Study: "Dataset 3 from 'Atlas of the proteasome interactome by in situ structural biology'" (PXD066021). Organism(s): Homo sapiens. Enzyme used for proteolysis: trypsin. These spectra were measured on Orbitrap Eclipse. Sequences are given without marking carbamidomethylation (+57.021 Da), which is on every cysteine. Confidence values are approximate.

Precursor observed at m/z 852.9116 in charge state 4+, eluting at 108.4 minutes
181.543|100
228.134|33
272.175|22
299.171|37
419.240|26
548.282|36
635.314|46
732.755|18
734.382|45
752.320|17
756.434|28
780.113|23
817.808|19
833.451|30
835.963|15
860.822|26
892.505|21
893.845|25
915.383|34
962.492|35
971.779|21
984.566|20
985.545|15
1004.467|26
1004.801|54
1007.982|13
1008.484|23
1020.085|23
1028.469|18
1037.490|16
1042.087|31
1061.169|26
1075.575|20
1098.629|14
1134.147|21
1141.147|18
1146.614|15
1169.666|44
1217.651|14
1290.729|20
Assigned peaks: 752.32 y6 | 915.38 y7 | 1028.47 y8 | 1007.98 y17++ | 1004.47 y25+++ | 1037.49 y26+++ | 1061.17 y27+++ | 228.13 b2 | 299.17 b3 | 1004.80 y25+++ 13C | 1008.48 y17++ 13C
Putative peptide: LNAVVNDFWAEISESVDKIEVLYEDEGFR + a sodium ion in place of a proton (+21.982 Da) (site open)
Certainty: uncertain, 40%
Lower-ranked matches: n/a